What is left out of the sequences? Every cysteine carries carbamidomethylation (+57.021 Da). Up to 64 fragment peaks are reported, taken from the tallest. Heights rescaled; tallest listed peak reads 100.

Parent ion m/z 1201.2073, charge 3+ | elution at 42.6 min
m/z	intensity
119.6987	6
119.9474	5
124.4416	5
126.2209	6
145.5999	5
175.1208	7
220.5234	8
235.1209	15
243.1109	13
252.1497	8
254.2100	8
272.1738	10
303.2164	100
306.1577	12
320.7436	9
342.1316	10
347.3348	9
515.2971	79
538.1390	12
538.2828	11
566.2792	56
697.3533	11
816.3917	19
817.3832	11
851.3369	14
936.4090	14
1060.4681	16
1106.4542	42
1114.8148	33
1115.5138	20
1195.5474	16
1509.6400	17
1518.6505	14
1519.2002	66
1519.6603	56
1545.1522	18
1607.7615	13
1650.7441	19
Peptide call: M(+15.99)LPHAPGVQMQAIPEDAVHEDSGDEDGEDPDKR (prob. 60%)
Observed mass: 3600.600 Da
Labelled peaks: 175.1208 [y1]; 235.1209 [internal PH]; 303.2164 [y2]; 306.1577 [internal PHA]; 342.1316 [internal PED]; 515.2971 [y4]; 538.2828 [a5]; 566.2792 [b5]; 816.3917 [y7]; 1060.4681 [y9]; 1106.4542 [y20 2+]; 1195.5474 [p-NH3 3+]

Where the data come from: The sample material stems from Homo sapiens. The proteins were cleaved with trypsin. Peptides were fragmented with HCD.